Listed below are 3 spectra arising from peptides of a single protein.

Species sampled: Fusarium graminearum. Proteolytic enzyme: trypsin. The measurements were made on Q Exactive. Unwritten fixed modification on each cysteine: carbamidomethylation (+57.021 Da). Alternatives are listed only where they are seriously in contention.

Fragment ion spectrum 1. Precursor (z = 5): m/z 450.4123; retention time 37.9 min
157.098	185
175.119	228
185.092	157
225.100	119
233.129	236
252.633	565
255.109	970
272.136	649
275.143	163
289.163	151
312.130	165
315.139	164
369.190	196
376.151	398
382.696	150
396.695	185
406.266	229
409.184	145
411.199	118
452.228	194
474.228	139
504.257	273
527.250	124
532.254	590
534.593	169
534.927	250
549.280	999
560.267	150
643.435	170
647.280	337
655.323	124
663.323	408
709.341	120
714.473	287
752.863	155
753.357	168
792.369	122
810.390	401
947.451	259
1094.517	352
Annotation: y1 = 175.119; y2 = 289.163; y3 = 452.228; y4 = 549.280; y4++ = 275.143; y5 = 663.323; y6 = 810.390; y7 = 947.451; y7++ = 474.228; y8 = 1094.517; y11++ = 709.341; y12++ = 752.863; y13+++ = 534.593; b2 = 272.136; b3 = 369.190; b4 = 532.254; b5 = 647.280; b2-NH3 = 255.109; b5-H2O++ = 315.139; a4 = 504.257; internal PS-CO = 157.098; internal PS = 185.092; internal SH = 225.100; internal SSH = 312.130; internal PYD = 376.151; internal PSSH = 409.184; internal SSHV = 411.199; internal PSSHVF = 655.323; y13+++ isotope = 534.927
Rank 1: DRPYDPSSHVFHFNPYNR [99%]

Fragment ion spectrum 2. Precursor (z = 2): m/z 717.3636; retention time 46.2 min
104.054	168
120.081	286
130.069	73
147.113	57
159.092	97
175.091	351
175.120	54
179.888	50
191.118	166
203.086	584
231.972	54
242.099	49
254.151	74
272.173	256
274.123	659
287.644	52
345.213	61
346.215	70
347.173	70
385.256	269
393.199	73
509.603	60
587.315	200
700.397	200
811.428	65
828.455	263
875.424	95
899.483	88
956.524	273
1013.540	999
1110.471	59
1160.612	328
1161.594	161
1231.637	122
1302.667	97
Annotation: y1 = 175.120; y2 = 272.173; y3 = 385.256; y5 = 587.315; y6 = 700.397; y7 = 828.455; y8 = 899.483; y9 = 956.524; y10 = 1013.540; y11 = 1160.612; y12 = 1231.637; y13 = 1302.667; b2 = 203.086; b3 = 274.123; y7-NH3 = 811.428; a2 = 175.091; internal AAFG = 347.173; imm. M = 104.054; imm. F = 120.081
Rank 1: MAAFGGAQLSDLPR [99%]

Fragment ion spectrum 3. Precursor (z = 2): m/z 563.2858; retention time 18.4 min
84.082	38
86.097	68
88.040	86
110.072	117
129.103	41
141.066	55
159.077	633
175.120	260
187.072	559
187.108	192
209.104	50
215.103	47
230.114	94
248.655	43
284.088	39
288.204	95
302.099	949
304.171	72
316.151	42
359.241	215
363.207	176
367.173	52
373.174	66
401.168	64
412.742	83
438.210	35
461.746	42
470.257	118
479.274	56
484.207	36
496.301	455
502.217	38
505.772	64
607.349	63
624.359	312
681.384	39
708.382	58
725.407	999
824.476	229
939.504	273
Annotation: y1 = 175.120; y2 = 288.204; y3 = 359.241; y4 = 496.301; y5 = 624.359; y6 = 725.407; y6++ = 363.207; y7 = 824.476; y7++ = 412.742; y8 = 939.504; y8++ = 470.257; y9++ = 505.772; b2 = 187.072; b3 = 302.099; b4 = 401.168; b5 = 502.217; y4-NH3 = 479.274; y5-NH3++ = 304.171; y6-NH3 = 708.382; y8-NH3++ = 461.746; b3-H2O = 284.088; b5-H2O = 484.207; a1 = 88.040; a2 = 159.077; a4 = 373.174; internal DV-CO = 187.108; internal HA = 209.104; internal DV = 215.103; internal TQ = 230.114; internal DVT = 316.151; internal TQH = 367.173; internal TQHA = 438.210; imm. L/I = 86.097; imm. H = 110.072
Rank 1: DADVTQHALR [99%]

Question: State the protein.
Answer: PPM-type phosphatase domain-containing protein (FUG_LOCUS472481, A0A4E9EHS7, Gibberella zeae).

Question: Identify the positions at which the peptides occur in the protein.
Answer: DRPYDPSSHVFHFNPYNR (65-82), MAAFGGAQLSDLPR (240-253), DADVTQHALR (254-263).

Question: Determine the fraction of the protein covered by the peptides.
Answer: A total of 42 of 692 residues (6%).